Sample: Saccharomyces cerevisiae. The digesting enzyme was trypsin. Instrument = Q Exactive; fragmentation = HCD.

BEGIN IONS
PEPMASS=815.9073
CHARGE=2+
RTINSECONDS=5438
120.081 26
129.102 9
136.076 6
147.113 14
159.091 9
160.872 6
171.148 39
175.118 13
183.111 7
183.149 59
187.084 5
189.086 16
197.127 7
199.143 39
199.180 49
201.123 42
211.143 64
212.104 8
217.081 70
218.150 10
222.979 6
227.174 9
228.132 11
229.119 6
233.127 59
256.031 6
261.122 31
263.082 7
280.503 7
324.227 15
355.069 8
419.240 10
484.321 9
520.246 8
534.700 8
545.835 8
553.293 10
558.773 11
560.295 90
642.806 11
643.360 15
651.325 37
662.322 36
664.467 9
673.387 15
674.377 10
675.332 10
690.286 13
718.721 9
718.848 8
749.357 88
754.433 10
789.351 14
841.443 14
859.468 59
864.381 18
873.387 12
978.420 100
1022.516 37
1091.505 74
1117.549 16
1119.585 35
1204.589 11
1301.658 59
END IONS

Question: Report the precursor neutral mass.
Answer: In daltons, 1629.800, from (m/z − 1.00728) × 2.

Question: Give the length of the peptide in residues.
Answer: The peptide has 14 residues.

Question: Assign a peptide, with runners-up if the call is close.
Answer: SELPLLNDSPFNER [99%]

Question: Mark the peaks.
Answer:
978.420 → y8
749.357 → y6
1091.505 → y9
217.081 → b2
651.325 → y11^2
662.322 → y5
120.081 → imm F
864.381 → y7
189.086 → a2
324.227 → LPL internal
175.118 → y1
1204.589 → y10
642.806 → y11-NH3^2
553.293 → PLLND internal

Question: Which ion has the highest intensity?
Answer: Ion y8 is the peak at m/z 978.420: the last 8 residues (NDSPFNER), charge 1+.

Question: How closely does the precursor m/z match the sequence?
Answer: With a calculated m/z of 815.9072, the error comes to +0.1 ppm.